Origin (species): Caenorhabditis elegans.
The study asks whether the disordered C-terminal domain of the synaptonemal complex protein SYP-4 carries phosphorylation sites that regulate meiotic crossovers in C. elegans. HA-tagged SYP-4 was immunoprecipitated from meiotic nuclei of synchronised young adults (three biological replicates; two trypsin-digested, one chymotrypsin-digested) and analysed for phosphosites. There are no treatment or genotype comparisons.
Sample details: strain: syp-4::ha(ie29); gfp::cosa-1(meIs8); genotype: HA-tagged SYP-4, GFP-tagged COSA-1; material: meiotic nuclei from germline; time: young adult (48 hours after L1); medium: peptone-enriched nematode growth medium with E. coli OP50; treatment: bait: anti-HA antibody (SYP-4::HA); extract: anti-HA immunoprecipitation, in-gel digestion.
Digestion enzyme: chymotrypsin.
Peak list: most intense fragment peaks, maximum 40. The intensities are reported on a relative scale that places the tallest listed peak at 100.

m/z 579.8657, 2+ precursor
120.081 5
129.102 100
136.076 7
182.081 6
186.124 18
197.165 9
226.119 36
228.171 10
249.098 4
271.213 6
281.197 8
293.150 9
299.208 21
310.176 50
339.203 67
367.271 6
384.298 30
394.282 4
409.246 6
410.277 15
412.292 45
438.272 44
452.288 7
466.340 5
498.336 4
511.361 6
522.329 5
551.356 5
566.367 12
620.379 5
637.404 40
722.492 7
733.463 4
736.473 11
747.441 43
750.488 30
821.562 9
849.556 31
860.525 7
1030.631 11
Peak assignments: 182.081 is y1 +Y, 310.176 is y2 +K, 409.246 is y3 +V, 522.329 is y4 +L, 747.441 is y6 +PQ, 860.525 is y7 +I, 1030.631 is y9 +GI, 186.124 is b2 +KG, 299.208 is b3 +I, 412.292 is b4 +I, 637.404 is b6 +PQ, 750.488 is b7 +L, 849.556 is b8 +V, 293.150 is y2-NH3, 281.197 is b3-H2O, 394.282 is b4-H2O, 620.379 is b6-NH3, 733.463 is b7-NH3, 271.213 is a3, 384.298 is a4, 722.492 is a7, 821.562 is a8, 226.119 is PQ internal, 228.171 is VK internal, 339.203 is IPQ internal, 438.272 is PQLV internal, 452.288 is IIPQ internal, 566.367 is PQLVK internal, 136.076 is Y immonium
ID: KGIIPQLVKY (prob. 99%)
Elemental formula: C56H95N13O13 | Theoretical neutral mass: 1157.7172 Da | Mass error: -0.3 ppm | Intensity explained: 77% | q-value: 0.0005 | Species: Caenorhabditis elegans | Stretches of unproven order: P5-Q6